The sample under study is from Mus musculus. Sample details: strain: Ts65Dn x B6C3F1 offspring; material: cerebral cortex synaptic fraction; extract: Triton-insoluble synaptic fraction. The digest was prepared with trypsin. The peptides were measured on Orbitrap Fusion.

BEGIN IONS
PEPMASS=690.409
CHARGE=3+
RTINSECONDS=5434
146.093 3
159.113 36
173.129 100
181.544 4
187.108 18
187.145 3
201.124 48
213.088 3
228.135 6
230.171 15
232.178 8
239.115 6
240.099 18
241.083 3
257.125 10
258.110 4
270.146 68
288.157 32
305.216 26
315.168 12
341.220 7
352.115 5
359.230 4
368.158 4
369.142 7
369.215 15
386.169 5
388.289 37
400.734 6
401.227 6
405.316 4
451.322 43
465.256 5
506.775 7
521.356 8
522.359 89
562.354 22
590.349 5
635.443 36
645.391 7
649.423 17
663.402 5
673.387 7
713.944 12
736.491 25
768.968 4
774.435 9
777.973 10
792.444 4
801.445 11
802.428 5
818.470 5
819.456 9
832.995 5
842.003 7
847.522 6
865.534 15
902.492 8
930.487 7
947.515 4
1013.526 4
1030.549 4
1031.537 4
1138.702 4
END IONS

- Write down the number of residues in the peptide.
  It has 13 residues.

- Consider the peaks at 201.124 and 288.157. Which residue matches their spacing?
  For a gap of 87.033, the match is serine (S), with residue mass 87.032.

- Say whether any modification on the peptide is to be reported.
  Yes, the peptide bears a TMTpro tag on K8 and a TMTpro tag on K13.

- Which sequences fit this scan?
  SISVQQEK[+304.2071]ETIAK[+304.2071] (99%)

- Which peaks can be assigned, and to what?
  y1 at 451.322, y2 at 522.359, y3 at 635.443, y4 at 736.491, y5 at 865.534, y6^2+ at 649.423, y7^2+ at 713.944, y8^2+ at 777.973, y9^2+ at 842.003, b2 at 201.124, b3 at 288.157, b11^2+ at 774.435, y5-H2O at 847.522, y8-H2O^2+ at 768.968, y9-H2O^2+ at 832.995, b3-H2O at 270.146, b4-H2O at 369.215, b12-NH3^2+ at 801.445, a2 at 173.129, int. SV-CO at 159.113, int. SV at 187.108, int. VQ at 228.135, int. QE-H2O at 240.099, int. QQ at 257.125, int. QE at 258.110, int. SVQ at 315.168, int. QQE-H2O at 368.158, int. QQE at 386.169, int. EK[+304.2071] at 562.354, int. K[+304.2071]ET-H2O at 645.391, int. K[+304.2071]ET at 663.402, int. EK[+304.2071]ET at 792.444, int. QQEK[+304.2071] at 818.470, int. QEK[+304.2071]E at 819.456, intact tag at 305.216

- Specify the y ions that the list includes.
  y1, y2, y3, y4, y5, y6, y7, y8 and y9.

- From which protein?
  ATP synthase peripheral stalk subunit b, mitochondrial (Atp5pb, Q9CQQ7), residues 226 to 238.

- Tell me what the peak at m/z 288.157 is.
  m/z: 288.157 | Ion: b3 | Description: the first 3 residues (SIS), charge 1+